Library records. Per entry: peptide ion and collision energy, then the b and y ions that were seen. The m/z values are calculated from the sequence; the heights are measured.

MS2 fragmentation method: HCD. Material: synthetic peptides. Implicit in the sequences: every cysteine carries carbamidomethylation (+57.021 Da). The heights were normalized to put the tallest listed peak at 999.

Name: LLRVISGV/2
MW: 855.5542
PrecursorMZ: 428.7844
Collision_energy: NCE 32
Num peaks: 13
118.086 849 y1
175.108 779 y2
227.175 130 b2
241.676 20 b4++
262.140 170 y3
370.245 30 b7++
383.277 440 b3
482.345 470 b4
595.429 599 b5
630.393 579 y6
682.461 500 b6
739.482 999 b7
743.477 380 y7

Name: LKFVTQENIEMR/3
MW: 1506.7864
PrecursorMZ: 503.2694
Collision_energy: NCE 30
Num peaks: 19
175.119 232 y1
242.186 188 b2
274.647 29 y4++
295.189 43 b5++
306.159 622 y2
359.218 29 b6++
389.255 130 b3
435.202 999 y3
488.323 159 b4
548.286 536 y4
589.371 43 b5
662.329 637 y5
697.858 101 y11++
717.429 101 b6
791.372 478 y6
846.472 72 b7
919.430 29 y7
960.515 116 b8
1020.478 87 y8

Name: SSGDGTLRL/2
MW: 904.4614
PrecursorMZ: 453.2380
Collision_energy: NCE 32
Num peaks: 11
175.071 280 b2
232.093 10 b3
288.203 80 y2
347.120 20 b4
387.691 20 b8++
401.287 130 y3
502.335 100 y4
559.356 689 y5
674.383 300 y6
731.405 999 y7
818.437 140 y8

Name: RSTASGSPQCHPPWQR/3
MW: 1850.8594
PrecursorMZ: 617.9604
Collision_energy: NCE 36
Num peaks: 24
175.119 130 y1
293.658 50 y4++
303.178 20 y2
342.185 270 y5++
372.685 20 b8++
410.714 10 y6++
416.225 10 b4
436.715 20 b9++
489.257 40 y3
490.730 10 y7++
503.257 10 b5
516.730 20 b10++
560.279 80 b6
585.259 60 b11++
586.310 310 y4
603.285 20 y9++
647.311 440 b7
683.362 999 y5
820.421 130 y6
872.422 250 b9
980.452 110 y7
1032.453 210 b10
1108.510 10 y8
1169.512 60 b11

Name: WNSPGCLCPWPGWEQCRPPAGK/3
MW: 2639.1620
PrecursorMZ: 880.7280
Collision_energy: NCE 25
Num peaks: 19
147.113 74 y1
301.130 276 b2
388.162 255 b3
469.277 117 y5
691.835 648 y12++
784.875 64 y13++
833.401 489 y14++
913.417 351 y15++
969.959 85 y16++
975.381 74 b8
1042.510 149 y9
1049.974 128 y17++
1078.485 170 y18++
1127.011 999 y19++
1170.527 510 y20++
1227.549 128 y21++
1285.611 53 y11
1382.663 404 y12
1665.795 85 y14